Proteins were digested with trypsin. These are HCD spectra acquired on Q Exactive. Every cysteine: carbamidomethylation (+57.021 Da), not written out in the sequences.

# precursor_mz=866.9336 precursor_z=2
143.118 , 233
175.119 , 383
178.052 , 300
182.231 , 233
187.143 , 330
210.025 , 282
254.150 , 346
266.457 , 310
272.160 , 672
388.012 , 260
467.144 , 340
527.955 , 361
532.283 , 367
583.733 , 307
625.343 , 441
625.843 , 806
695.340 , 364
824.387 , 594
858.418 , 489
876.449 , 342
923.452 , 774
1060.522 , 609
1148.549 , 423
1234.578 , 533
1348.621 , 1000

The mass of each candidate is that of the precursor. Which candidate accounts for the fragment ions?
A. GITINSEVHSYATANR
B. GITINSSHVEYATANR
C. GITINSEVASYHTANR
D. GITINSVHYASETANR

B, sequence GITINSSHVEYATANR.

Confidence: high
Interpreted peaks:
y1 175.119
y5 532.283
y6 695.340
y7 824.387
y8 923.452
y9 1060.522
y11 1234.578
y12 1348.621
b3 272.160
b3-18 254.150
a2 143.118
parent-17^2 858.418